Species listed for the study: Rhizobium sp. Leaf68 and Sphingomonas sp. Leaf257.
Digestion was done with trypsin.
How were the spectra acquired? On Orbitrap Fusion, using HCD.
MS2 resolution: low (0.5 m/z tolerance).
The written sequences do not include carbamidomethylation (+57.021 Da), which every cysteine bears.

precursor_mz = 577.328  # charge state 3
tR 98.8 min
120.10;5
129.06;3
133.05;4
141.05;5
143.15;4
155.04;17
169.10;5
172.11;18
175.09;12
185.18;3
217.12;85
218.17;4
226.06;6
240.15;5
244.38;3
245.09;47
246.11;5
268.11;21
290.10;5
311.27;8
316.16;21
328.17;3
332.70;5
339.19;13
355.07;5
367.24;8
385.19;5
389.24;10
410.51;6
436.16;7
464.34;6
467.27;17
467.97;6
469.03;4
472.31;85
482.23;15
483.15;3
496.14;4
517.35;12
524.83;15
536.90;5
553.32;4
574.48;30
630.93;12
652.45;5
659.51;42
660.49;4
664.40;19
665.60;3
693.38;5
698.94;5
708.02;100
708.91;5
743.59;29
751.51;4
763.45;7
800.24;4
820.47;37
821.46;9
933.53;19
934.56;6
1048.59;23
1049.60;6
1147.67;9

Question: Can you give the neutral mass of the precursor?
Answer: 1728.962 Da, which is the difference m/z − 1.00728 multiplied by 3.

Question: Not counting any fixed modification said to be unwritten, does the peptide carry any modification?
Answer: Negative.

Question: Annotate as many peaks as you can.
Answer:
| m/z | ion |
|---|---|
| 708.02 | y13^2 |
| 472.31 | y13^3 |
| 217.12 | a2 |
| 245.09 | b2 |
| 659.51 | y12^2 |
| 820.47 | y7 |
| 574.48 | y10^2 |
| 743.59 | y14^2 |
| 1048.59 | y9 |
| 316.16 | b3 |
| 664.40 | y5 |
| 933.53 | y8 |
| 467.27 | y8^2 |
| 524.83 | y9^2 or b11-H2O^2 |
| 630.93 | y11^2 |
| 175.09 | y1 |
| 517.35 | y4 |
| 389.24 | y3 |
| 821.46 | y7+i |
| 1147.67 | y10 |
| 763.45 | y6 |
| 1049.60 | y9+i |
| 934.56 | y8+i |
| 290.10 | y2 |
| 332.70 | y5^2 |
| 698.94 | y13-H2O^2 |
| 385.19 | a4 |
| 120.10 | F immonium |

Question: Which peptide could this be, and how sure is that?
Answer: MLAPGIVDLGVFKVDR
Assignment confidence: secure
Alternative assignments: nothing close

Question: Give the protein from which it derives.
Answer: Dihydroorotase (NS258_17215, A0A147J4C1, Sphingomonas sanguinis), residues 50 to 65.